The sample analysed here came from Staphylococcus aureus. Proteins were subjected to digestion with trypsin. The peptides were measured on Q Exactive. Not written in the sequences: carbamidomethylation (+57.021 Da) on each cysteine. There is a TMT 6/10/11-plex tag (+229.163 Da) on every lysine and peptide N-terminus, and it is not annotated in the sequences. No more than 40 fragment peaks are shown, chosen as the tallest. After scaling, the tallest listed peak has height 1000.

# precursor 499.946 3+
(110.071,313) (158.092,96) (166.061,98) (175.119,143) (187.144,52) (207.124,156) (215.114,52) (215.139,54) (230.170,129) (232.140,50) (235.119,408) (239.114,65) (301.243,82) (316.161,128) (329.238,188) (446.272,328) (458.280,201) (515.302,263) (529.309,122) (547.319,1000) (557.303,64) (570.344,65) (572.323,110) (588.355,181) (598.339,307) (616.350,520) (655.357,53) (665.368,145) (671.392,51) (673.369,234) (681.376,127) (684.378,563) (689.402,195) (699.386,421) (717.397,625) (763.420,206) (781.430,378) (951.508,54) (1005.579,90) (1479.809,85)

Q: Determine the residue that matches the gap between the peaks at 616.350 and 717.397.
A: A residue mass of 101.048, that of threonine (T), matches the observed gap of 101.047.

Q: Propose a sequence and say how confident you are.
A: VEGTTPHTITGR
Certainty: near certain

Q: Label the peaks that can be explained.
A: 175.119 -> y1 | 232.140 -> y2 | 446.272 -> y4 | 547.319 -> y5 | 684.378 -> y6 | 781.430 -> y7 | 329.238 -> b1 | 458.280 -> b2 | 515.302 -> b3 | 616.350 -> b4 | 717.397 -> b5 | 951.508 -> b7 | 158.092 -> y1-17 | 215.114 -> y2-17 | 316.161 -> y3-17 | 529.309 -> y5-18 | 763.420 -> y7-18 | 598.339 -> b4-18 | 699.386 -> b5-18 | 301.243 -> a1 | 588.355 -> a4 | 689.402 -> a5 | 187.144 -> internal-TI-28 | 207.124 -> internal-PH-28 | 215.139 -> internal-TI | 235.119 -> internal-PH | 239.114 -> internal-HT | 110.071 -> H immonium | 230.170 -> intact tag

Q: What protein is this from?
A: Small ribosomal subunit protein uS5 (rpsE, P66578), residues 77 to 88.

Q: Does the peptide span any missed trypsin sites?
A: The peptide contains none.